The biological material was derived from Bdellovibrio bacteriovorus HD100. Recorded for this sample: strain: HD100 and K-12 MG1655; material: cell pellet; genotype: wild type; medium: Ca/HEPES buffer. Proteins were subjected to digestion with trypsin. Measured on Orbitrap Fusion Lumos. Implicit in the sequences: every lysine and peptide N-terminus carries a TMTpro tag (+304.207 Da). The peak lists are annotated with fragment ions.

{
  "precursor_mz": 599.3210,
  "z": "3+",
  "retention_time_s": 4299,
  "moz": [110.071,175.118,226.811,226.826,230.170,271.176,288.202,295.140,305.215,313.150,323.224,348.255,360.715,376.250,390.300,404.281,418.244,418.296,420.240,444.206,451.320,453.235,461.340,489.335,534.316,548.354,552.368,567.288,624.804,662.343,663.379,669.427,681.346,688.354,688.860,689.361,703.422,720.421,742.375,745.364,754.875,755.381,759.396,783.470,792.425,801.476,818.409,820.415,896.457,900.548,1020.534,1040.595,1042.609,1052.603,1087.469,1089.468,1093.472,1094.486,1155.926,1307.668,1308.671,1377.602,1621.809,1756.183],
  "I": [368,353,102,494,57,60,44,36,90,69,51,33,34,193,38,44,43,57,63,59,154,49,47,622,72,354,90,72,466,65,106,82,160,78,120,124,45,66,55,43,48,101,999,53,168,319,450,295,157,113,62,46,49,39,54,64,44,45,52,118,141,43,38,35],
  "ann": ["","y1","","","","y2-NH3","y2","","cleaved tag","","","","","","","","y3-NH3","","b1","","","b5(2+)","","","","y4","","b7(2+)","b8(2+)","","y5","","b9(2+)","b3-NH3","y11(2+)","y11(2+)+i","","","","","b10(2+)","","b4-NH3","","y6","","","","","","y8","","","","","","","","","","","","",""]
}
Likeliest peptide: DREAEVEDLFLR
Probability correct: 99%
PTMs: only the fixed ones
Formula: C72[13C]7H127N19[15N]2O26
Calculated mass: 1794.9437 Da
Mass error: -1.4 ppm
Matched intensity: 40%
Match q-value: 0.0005
Measured neutral mass: 1794.941 Da